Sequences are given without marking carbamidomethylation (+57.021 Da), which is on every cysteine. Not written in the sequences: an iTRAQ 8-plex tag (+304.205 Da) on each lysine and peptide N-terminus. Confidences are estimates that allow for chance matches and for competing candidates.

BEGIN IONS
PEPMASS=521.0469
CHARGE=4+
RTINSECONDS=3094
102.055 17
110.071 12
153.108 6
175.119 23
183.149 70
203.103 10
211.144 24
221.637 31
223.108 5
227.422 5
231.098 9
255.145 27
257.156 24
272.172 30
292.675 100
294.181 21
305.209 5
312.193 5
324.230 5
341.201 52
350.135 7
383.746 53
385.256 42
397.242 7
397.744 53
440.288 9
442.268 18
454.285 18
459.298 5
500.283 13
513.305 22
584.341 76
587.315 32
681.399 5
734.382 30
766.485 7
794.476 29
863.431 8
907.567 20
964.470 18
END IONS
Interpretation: HAAPILPITEFSDIPR - confident, 99%
Mods: only the fixed ones | Mass error: -1.9 ppm | Bonds covered: 14 of 15 | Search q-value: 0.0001 | Source protein: Thymopoietin (TMPO, A0A8C2NEK8) | Observed mass: 2080.158 Da
Peak annotations: 175.119 [y1]; 272.172 [y2]; 385.256 [y3]; 500.283 [y4]; 587.315 [y5]; 734.382 [y6]; 863.431 [y7]; 964.470 [y8]; 442.268 [b1]; 221.637 [b1^2]; 513.305 [b2]; 257.156 [b2^2]; 584.341 [b3]; 292.675 [b3^2]; 681.399 [b4]; 341.201 [b4^2]; 794.476 [b5]; 397.744 [b5^2]; 907.567 [b6]; 454.285 [b6^2]; 255.145 [y2-17]; 766.485 [a5]; 183.149 [int(PI-28)]; 203.103 [int(TE-28)]; 211.144 [int(PI)]; 231.098 [int(TE)]; 294.181 [int(PIT-18)]; 312.193 [int(PIT)]; 350.135 [int(FSD)]; 102.055 [E immonium]; 110.071 [H immonium]; 305.209 [whole tag]

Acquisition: Organism of origin: Capra hircus. Sample conditions: strain: Anhui white goat; material: ovary; itraq mix: prepubertal and pubertal ovaries. The digest was prepared with trypsin. Instrument for these spectra: Q Exactive HF.